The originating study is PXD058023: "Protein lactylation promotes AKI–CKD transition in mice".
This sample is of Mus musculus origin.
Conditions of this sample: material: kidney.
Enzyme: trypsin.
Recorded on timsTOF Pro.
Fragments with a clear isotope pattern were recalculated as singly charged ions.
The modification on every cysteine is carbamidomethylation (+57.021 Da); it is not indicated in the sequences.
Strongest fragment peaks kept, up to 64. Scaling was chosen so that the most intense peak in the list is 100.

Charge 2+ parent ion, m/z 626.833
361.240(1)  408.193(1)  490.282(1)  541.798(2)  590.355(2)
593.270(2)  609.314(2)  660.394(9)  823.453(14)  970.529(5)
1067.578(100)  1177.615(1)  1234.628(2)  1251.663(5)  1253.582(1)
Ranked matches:
#1 GQPFYAVEK[hydroxyisobutyryl]K (prob. 0.85)
PTMs: hydroxyisobutyrylation on K9
Molecular formula: C59H89N13O17
Matched intensity: 91%
Bonds covered: 6 of 9
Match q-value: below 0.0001
Source protein: Lipoma-preferred partner homolog (Lpp, Q8BFW7)
Location: 454-463
Taxon: Mus musculus
Neutral mass: 1251.651 Da
Stretches of unproven order: G1-Q2, A6-V7, K9-K10
Peak assignments:
* 361.240 = y2
* 490.282 = y3
* 660.394 = y5
* 823.453 = y6
* 970.529 = y7
* 1067.578 = y8
* 593.270 = b5
* 1177.615 = y9-H2O
* 408.193 = internal PFY